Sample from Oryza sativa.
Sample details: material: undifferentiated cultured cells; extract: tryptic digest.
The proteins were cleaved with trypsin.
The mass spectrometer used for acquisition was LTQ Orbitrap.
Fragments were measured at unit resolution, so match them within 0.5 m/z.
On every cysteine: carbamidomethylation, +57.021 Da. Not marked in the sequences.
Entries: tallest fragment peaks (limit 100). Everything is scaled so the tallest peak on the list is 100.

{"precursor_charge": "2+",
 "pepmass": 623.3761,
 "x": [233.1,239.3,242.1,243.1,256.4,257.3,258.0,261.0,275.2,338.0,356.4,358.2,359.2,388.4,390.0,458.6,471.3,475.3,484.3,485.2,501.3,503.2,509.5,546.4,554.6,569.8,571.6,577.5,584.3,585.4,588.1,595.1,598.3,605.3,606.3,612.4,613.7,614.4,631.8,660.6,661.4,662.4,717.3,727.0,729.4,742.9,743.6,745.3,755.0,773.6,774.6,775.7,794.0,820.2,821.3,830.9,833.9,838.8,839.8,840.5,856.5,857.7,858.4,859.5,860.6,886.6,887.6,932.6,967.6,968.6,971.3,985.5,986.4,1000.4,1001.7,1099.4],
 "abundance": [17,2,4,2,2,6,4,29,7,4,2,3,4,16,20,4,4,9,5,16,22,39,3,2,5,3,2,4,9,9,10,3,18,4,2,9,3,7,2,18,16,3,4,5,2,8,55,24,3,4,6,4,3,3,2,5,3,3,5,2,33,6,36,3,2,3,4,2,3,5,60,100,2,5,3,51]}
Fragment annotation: 985.5 [y(8)+] | 971.3 [b(8)+] | 743.6 [y(6)+] | 503.2 [b(4)+] | 858.4 [b(7)+] | 856.5 [y(7)+] | 261.0 [b(2)+] | 745.3 [b(6)+] | 501.3 [y(4)+] | 390.0 [b(3)+] | 598.3 [b(5)-H2O+] | 233.1 [a(2)+] | 485.2 [b(4)-H2O+] | 388.4 [y(3)+] | 475.3 [a(4)+] | 275.2 [y(2)+] | 968.6 [y(8)-NH3+] | 967.6 [y(8)-H2O+] | 859.5 [b(7)+ iso1] | 986.4 [y(8)+ iso1]
Proposed peptide: FIELLELLQK, probability 0.99
PTMs: none
Elemental formula: C60H100N12O16
Intensity explained: 63%
Backbone bonds with an ion: 6 of 9